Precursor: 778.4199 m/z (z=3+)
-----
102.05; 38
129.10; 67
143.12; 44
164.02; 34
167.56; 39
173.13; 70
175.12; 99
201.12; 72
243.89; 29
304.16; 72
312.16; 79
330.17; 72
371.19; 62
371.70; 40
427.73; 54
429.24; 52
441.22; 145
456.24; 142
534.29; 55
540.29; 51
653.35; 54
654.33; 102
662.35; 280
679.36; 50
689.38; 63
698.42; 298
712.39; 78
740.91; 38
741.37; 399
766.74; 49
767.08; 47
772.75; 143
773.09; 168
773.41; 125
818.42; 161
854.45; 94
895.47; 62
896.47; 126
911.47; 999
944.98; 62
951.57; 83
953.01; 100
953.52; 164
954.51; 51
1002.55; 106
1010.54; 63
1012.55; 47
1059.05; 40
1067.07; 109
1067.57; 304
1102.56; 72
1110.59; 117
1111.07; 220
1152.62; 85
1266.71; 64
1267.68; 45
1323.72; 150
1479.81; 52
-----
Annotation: 175.12 y1, 304.16 y2, 441.22 y3, 540.29 y4, 654.33 y5, 741.37 y6, 371.19 y6++, 854.45 y7, 427.73 y7++, 911.47 y8, 456.24 y8++, 1010.54 y9, 1067.57 y10, 534.29 y10++, 818.42 y17++, 896.47 y18++, 953.01 y19++, 1002.55 y20++, 1067.07 y21++, 1110.59 y22++, 201.12 b2, 330.17 b3, 429.24 b4, 698.42 b6, 951.57 b9, 1323.72 b14, 662.35 b14++, 1479.81 b16, 312.16 b3-H2O, 653.35 b14-H2O++, 173.13 a2, 772.75 precursor-NH3+++, 102.05 imm. E, 953.52 y19++ isotope
Leading candidate: LSEVLRPGVGSGNGVGLSNVHER
P(correct): 99%
Runners-up: nothing close
Chemical formula: C98H165N33O33 | Mass error: +5.6 ppm | Share of listed intensity explained: 75% | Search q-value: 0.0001 | Source protein: histidine kinase (SAMN02745219_00215, A0A1M6ANE7) | Observed mass: 2332.238 Da | Order not shown by the fragments: P7-V9, G10-N13

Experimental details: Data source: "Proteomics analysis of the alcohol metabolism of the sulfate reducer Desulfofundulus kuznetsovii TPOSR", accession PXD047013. The sample was taken from Desulfofundulus sp. TPOSR. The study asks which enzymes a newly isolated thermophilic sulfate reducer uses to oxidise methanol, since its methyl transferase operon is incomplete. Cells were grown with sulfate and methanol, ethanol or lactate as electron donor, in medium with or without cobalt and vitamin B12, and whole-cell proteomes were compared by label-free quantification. Experimental condition: strain: TPOSR (DSM 110707); genome: GCF_011393055.1; material: cells; treatment: lactate (20 mM) as electron donor; time: mid-exponential phase. Proteins were digested with trypsin. Mass spectrometer Orbitrap Exploris 480, fragmentation HCD.